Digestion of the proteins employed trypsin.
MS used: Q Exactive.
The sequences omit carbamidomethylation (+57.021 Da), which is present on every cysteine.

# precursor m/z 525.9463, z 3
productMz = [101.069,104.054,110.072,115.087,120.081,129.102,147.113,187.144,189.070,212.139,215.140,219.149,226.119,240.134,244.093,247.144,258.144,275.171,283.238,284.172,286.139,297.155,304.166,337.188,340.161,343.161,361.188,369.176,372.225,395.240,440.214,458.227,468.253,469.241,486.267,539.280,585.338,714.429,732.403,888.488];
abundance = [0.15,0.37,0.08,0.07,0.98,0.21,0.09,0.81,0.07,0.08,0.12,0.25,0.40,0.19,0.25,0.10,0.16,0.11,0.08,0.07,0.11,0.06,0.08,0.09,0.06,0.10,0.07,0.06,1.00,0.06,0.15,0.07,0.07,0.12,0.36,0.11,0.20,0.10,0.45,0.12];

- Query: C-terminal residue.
  Lysine (K).

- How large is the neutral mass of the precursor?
  Neutral mass = 3 × (m/z − 1.00728) = 1574.817 Da.

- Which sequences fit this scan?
  TIGDAVMGVFVNPQK (99%)

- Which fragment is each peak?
  Imm-Q (101.069), Imm-M (104.054), Imm-F (120.081), y1-H2O (129.102), y1 (147.113), a2 (187.144), int. MG (189.070), b2 (215.140), int. VF-CO (219.149), int. PQ (226.119), int. GDA (244.093), int. VF (247.144), y2-NH3 (258.144), y2 (275.171), int. IGD (286.139), int. GVF (304.166), int. NPQ (340.161), int. GDAV (343.161), int. FVN (361.188), b4-H2O (369.176), y3 (372.225), b5-H2O (440.214), b5 (458.227), y4-H2O (468.253), y4-NH3 (469.241), y4 (486.267), b6-H2O (539.280), y5 (585.338), y6 (732.403), y8 (888.488)

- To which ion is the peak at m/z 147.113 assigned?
  The identity of the m/z 147.113 peak is y1: the last residue (K), charge 1+.

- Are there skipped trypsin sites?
  Zero.

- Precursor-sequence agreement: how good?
  The theoretical m/z is 525.9448, which gives an error of +2.8 ppm.

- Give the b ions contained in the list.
  b2 and b5.